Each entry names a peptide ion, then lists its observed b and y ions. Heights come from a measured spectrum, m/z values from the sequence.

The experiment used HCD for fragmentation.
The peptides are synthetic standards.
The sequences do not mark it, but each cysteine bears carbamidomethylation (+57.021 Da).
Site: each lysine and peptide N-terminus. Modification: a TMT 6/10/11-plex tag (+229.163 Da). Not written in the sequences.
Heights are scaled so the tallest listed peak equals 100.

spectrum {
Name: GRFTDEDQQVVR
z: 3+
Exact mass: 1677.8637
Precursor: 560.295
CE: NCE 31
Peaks
175.119;38 (y1)
222.150;6 (b2^2)
274.187;7 (y2)
295.684;1 (b3^2)
346.208;2 (b4^2)
373.256;9 (y3)
403.722;75 (b5^2)
468.243;13 (b6^2)
501.314;12 (y4)
525.756;100 (b7^2)
589.786;25 (b8^2)
629.373;60 (y5)
653.815;78 (b9^2)
703.349;47 (b10^2)
744.400;21 (y6)
752.883;24 (b11^2)
806.436;3 (b5)
873.442;47 (y7)
988.469;8 (y8)
1050.505;2 (b7)
1089.517;3 (y9)
1178.564;3 (b8)
1236.585;3 (y10)
1306.623;4 (b9)
}

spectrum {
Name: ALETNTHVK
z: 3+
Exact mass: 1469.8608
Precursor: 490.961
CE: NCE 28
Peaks
301.207;3 (b1)
306.705;45 (y3^2)
357.229;19 (y4^2)
376.276;80 (y1)
414.250;3 (y5^2)
464.774;16 (y6^2)
475.344;100 (y2)
498.769;55 (b7^2)
529.296;1 (y7^2)
543.334;21 (b3)
548.303;18 (b8^2)
585.838;3 (y8^2)
612.403;22 (y3)
644.382;10 (b4)
713.451;3 (y4)
758.425;20 (b5)
859.472;29 (b6)
}

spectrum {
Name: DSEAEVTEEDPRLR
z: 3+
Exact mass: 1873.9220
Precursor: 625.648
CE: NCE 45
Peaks
175.119;19 (y1)
222.656;3 (y3^2)
271.182;100 (y4^2)
288.203;10 (y2)
345.197;10 (b1)
432.229;7 (b2)
541.357;17 (y4)
561.272;31 (b3)
632.309;25 (b4)
761.352;30 (b5)
860.420;4 (b6)
961.468;1 (b7)
}

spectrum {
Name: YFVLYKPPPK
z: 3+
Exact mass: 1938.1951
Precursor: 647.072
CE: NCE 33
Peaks
285.694;2 (y3^2)
334.221;9 (y4^2)
376.276;5 (y1)
393.234;7 (b1)
473.328;9 (y2)
512.850;7 (y5^2)
540.302;5 (b2)
570.381;12 (y3)
594.381;6 (y6^2)
636.891;100 (b6^2)
639.370;6 (b3)
650.923;6 (y7^2)
667.434;54 (y4)
685.418;4 (b7^2)
700.458;4 (y8^2)
752.454;5 (b4)
773.992;5 (y9^2)
915.518;3 (b5)
1272.776;2 (b6)
}

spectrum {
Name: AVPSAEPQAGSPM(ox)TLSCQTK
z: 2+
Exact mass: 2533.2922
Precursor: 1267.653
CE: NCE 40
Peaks
301.207;100 (b1)
376.276;18 (y1)
400.276;81 (b2)
477.323;17 (y2)
497.328;3 (b3)
584.361;13 (b4)
605.382;9 (y3)
655.398;14 (b5)
765.413;15 (y4)
784.440;27 (b6)
852.445;23 (y5)
881.493;1 (b7)
965.529;14 (y6)
1009.552;5 (b8)
1066.576;8 (y7)
1080.589;3 (b9)
1137.610;3 (b10)
1224.642;4 (b11)
1310.665;2 (y9)
}

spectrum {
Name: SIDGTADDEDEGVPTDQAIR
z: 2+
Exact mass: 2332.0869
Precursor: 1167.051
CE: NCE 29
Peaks
175.119;15 (y1)
288.203;2 (y2)
317.202;14 (b1)
359.240;4 (y3)
430.286;13 (b2)
487.299;70 (y4)
545.313;100 (b3)
602.326;8 (y5)
703.373;12 (y6)
774.419;8 (b6)
800.426;49 (y7)
889.446;34 (b7)
899.495;3 (y8)
956.516;22 (y9)
1004.473;34 (b8)
1085.559;45 (y10)
1133.516;8 (b9)
1200.585;11 (y11)
1248.543;41 (b10)
1329.628;28 (y12)
1377.586;14 (b11)
1434.607;12 (b12)
1444.655;30 (y13)
1533.675;43 (b13)
1559.682;7 (y14)
1630.719;8 (y15)
1731.767;4 (y16)
1788.788;43 (y17)
1846.803;19 (b16)
1903.815;6 (y18)
1974.861;1 (b17)
}

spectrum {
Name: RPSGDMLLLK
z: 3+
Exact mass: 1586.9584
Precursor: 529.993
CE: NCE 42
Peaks
193.639;2 (b1^2)
314.192;1 (b4^2)
371.706;100 (b5^2)
376.276;46 (y1)
386.271;4 (b1)
437.226;14 (b6^2)
489.360;29 (y2)
493.768;12 (b7^2)
550.310;5 (b8^2)
602.444;12 (y3)
606.852;1 (b9^2)
742.405;9 (b5)
846.568;2 (y5)
873.445;4 (b6)
986.529;3 (b7)
1099.613;1 (b8)
}

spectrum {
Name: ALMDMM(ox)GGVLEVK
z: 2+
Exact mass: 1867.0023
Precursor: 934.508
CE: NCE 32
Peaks
301.207;45 (b1)
376.276;77 (y1)
414.291;46 (b2)
475.344;49 (y2)
545.332;29 (b3)
604.387;28 (y3)
660.359;100 (b4)
717.471;28 (y4)
791.399;26 (b5)
816.539;7 (y5)
873.561;11 (y6)
930.582;31 (y7)
938.435;8 (b6)
995.456;3 (b7)
1077.618;5 (y8)
1151.546;9 (b9)
1208.658;12 (y9)
1264.630;5 (b10)
1323.685;6 (y10)
1393.673;9 (b11)
1454.725;4 (y11)
1492.741;6 (b12)
1567.810;3 (y12)
}